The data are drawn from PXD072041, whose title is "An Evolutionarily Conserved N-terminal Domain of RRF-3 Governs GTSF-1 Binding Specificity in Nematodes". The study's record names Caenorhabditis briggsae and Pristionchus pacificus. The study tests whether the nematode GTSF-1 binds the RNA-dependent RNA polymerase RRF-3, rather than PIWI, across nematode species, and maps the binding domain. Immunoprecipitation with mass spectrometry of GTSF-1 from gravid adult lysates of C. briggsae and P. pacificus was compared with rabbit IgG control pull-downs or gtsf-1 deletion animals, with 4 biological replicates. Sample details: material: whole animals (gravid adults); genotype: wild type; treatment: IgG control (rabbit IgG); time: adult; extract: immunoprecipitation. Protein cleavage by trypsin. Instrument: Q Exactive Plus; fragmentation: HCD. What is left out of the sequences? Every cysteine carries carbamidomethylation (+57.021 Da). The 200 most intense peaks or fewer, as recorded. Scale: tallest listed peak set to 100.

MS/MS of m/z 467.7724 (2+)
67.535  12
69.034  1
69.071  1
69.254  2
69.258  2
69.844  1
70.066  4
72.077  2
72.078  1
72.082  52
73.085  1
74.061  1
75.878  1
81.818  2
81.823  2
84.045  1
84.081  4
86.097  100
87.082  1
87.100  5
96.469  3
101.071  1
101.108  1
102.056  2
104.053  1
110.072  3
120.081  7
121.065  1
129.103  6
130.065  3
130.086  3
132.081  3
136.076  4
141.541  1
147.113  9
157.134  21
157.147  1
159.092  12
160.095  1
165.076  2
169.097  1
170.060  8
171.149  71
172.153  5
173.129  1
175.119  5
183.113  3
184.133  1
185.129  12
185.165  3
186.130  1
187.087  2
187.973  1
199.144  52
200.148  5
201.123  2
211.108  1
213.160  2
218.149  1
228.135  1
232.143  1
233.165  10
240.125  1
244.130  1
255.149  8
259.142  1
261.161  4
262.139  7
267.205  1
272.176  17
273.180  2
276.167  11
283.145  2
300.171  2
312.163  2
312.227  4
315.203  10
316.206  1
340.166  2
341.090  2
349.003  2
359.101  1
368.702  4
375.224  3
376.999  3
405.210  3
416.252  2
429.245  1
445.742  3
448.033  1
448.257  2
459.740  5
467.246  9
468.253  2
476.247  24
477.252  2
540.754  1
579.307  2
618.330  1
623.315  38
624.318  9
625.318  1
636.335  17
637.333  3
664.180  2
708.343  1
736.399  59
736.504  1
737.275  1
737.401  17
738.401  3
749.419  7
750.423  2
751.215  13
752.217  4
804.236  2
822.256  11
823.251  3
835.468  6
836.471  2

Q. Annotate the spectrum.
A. 72.08 -> immonium V, 73.09 -> immonium V 13C, 74.06 -> immonium T, 84.05 -> immonium E-H2O, 86.10 -> immonium L/I, 87.10 -> immonium L/I 13C, 102.06 -> immonium E, 120.08 -> immonium F, 171.15 -> a2, 172.15 -> a2 13C, 175.12 -> y1, 185.17 -> int. VI-CO, 199.14 -> b2, 200.15 -> b2 13C, 213.16 -> int. VI, 233.17 -> int. IF-CO, 259.14 -> y2-NH3, 261.16 -> int. IF, 276.17 -> y2, 312.16 -> y5++, 312.23 -> b3, 368.70 -> y6++, 405.21 -> y3, 476.25 -> y4, 477.25 -> y4 13C, 623.32 -> y5, 624.32 -> y5 13C, 625.32 -> y5 13C2, 736.40 -> y6, 737.40 -> y6 13C, 738.40 -> y6 13C2, 835.47 -> y7, 836.47 -> y7 13C

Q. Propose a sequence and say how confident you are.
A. VVIFAETR (99%)

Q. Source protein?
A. long-chain-fatty-acid--CoA ligase (acs-4, A8X6D6, Caenorhabditis briggsae), residues 170 to 177 (shared; other genes: 2).

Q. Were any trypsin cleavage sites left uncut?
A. Count: 0.